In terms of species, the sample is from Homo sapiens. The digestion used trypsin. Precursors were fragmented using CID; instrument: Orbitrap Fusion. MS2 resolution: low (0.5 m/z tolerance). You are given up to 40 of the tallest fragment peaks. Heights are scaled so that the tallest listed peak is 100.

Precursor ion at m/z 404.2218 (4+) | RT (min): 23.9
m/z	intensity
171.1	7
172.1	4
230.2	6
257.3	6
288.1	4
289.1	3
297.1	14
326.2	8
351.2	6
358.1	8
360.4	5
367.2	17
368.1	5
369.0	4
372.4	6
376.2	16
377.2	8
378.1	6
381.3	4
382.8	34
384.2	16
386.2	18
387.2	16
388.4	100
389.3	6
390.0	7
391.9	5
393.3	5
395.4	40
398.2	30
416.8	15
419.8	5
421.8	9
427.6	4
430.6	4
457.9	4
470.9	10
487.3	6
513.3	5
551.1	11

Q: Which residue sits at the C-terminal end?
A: Lysine, symbol K.

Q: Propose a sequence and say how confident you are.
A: (+229.16)-HM(+15.99)C(+57.02)SVLQHK(+229.16) 0.99

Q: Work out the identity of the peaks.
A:
| m/z | ion |
|---|---|
| 367.2 | b1 |
| 368.1 | b1 iso1 |
| 376.2 | y1 |
| 381.3 | b4++ |
| 416.8 | y8+++ |
| 421.8 | b5-H2O++ |
| 470.9 | y6++ |
| 487.3 | b6++ |
| 513.3 | y2 |
| 551.1 | y7++ or b7++ |

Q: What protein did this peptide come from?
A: Leucine-rich repeat flightless-interacting protein 2 (LRRFIP2, Q9Y608), residues 433 to 441.

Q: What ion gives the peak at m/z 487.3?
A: m/z 487.3 is labelled b6++, which refers to the first 6 residues (HMCSVL), charge 2+.

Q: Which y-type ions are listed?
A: y1, y2, y6 and y8.